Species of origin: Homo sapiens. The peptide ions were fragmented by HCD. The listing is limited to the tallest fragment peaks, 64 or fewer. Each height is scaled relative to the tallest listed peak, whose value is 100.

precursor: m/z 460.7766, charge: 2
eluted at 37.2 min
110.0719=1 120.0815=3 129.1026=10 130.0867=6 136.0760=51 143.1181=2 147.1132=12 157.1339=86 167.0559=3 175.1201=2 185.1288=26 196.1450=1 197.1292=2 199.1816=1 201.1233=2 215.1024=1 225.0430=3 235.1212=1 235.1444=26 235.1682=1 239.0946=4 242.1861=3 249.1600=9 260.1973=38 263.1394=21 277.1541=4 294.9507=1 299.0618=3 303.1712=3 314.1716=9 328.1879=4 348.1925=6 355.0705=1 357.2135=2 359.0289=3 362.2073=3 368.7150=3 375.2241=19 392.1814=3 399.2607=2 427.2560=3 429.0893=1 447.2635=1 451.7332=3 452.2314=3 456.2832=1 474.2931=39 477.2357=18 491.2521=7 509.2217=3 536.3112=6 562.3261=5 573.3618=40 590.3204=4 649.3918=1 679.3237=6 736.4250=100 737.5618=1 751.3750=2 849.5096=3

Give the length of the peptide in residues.
8 residues.

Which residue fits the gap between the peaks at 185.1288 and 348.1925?
Difference 163.0637, in line with tyrosine (Y) (residue mass 163.0633).

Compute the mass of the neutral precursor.
919.539 Da; that is (m/z − 1.00728) times 2.

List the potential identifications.
ALYVVDLK, high, 99%

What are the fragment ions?
129.1026 → y(1)-H2O+
130.0867 → y(1)-NH3+
136.0760 → immonium Y
147.1132 → y(1)+
157.1339 → a(2)+
185.1288 → b(2)+
215.1024 → VD internal
235.1444 → YV-CO internal
242.1861 → y(2)-H2O+
249.1600 → LY-CO internal
260.1973 → y(2)+
263.1394 → YV internal
277.1541 → LY internal
314.1716 → VVD internal
328.1879 → VDL internal
348.1925 → b(3)+
357.2135 → y(3)-H2O+
362.2073 → YVV internal
368.7150 → y(6)++
375.2241 → y(3)+
427.2560 → VVDL internal
447.2635 → b(4)+
456.2832 → y(4)-H2O+
474.2931 → y(4)+
477.2357 → YVVD internal
573.3618 → y(5)+
736.4250 → y(6)+
849.5096 → y(7)+

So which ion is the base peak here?
Peak m/z 736.4250 -> y(6)+: the last 6 residues (YVVDLK), charge 1+.

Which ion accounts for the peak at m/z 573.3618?
The identity of the m/z 573.3618 peak is y(5)+: the last 5 residues (VVDLK), charge 1+.

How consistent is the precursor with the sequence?
That is an error of +0.8 ppm, since the calculated m/z is 460.7762.